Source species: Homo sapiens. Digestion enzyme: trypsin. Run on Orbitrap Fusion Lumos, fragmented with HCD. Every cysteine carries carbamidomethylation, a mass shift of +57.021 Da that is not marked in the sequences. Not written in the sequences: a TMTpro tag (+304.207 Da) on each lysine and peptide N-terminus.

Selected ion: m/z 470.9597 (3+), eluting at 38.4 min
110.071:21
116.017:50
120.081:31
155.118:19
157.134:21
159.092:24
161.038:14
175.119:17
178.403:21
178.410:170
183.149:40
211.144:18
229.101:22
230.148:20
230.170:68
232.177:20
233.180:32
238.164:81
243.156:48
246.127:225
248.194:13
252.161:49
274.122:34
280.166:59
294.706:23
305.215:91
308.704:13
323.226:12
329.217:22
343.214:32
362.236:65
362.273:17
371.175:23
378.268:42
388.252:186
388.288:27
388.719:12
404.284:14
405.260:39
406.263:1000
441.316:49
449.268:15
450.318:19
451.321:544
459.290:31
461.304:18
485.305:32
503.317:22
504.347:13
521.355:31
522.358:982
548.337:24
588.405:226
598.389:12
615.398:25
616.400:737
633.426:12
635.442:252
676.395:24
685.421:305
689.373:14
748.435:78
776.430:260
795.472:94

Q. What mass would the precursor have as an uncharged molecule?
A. Taking the proton mass 1.00728 off the m/z and then multiplying by 3 gives 1409.857 Da.

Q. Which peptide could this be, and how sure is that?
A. TPICIAK
Estimated confidence: secure

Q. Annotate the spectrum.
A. 183.149 is int PI-CO | 211.144 is int PI | 246.127 is int IC-CO | 274.122 is int IC | 305.215 is cleaved tag | 371.175 is int PIC | 378.268 is a1+ | 406.263 is b1+ | 451.321 is y1+ | 485.305 is b2-H2O+ | 503.317 is b2+ | 504.347 is y2-H2O+ | 522.358 is y2+ | 588.405 is a3+ | 598.389 is b3-H2O+ | 616.400 is b3+ | 635.442 is y3+ | 748.435 is a4+ | 776.430 is b4+ | 795.472 is y4+

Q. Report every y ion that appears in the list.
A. y1, y2, y3 and y4.

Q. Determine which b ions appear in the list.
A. b1, b2, b3 and b4.